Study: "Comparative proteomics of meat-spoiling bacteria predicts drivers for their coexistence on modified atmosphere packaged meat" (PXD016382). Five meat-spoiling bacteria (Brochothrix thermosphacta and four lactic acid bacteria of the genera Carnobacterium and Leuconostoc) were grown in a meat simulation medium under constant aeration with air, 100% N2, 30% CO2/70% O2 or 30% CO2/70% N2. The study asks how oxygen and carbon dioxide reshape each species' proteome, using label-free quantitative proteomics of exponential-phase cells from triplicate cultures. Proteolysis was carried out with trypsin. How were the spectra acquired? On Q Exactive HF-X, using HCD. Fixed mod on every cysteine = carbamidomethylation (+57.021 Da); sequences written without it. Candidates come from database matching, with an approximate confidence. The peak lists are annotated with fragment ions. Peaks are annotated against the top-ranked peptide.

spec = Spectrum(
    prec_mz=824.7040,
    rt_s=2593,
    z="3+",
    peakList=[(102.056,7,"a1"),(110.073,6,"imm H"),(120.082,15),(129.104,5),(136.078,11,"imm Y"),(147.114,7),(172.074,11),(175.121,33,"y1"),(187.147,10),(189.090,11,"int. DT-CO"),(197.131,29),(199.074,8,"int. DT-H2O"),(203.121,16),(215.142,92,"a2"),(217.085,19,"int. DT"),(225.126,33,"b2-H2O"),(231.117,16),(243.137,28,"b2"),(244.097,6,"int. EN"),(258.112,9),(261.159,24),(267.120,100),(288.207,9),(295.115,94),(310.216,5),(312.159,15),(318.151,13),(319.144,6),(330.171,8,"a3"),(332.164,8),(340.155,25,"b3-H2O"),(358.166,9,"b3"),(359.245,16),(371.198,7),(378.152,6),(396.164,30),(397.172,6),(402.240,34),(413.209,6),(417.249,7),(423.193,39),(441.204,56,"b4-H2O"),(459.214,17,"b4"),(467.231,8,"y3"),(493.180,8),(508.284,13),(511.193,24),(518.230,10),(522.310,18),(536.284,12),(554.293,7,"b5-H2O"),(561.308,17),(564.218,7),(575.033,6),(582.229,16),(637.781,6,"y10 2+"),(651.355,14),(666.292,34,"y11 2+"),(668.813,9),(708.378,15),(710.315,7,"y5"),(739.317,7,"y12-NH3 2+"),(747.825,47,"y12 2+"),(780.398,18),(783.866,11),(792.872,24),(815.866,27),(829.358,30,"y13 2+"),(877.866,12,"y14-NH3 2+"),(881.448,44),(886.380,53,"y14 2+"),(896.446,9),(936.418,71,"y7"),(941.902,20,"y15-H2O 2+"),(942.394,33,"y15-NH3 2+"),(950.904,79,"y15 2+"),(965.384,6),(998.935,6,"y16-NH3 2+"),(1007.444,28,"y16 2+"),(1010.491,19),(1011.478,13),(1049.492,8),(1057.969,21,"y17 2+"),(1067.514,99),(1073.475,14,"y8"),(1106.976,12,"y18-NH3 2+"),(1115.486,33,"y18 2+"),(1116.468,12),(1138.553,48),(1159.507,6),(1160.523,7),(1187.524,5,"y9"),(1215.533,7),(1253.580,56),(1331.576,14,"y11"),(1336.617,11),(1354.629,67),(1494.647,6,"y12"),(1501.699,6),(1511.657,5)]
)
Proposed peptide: ELDTLENYYGSNHPENEYER, 99%
Formula: C106H150N28O41; Bonds covered: 15 of 19; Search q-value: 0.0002; Protein's organism: Carnobacterium maltaromaticum; Order taken from the database: E1-L2, P14-E15, N16-E17, Y18-E19
Likely interfering peptide: M(ox)FTDAGETEEYALR (2+), giving y2 288.21, b2 295.12, y3 359.25, b3 396.16, b4 511.19, y4 522.31, b5 582.23, y5 651.36, y6 780.40, y7 881.45, y8 1010.49, y9 1067.51, y10 1138.55, y11 1253.58, y12 1354.63, y13 1501.70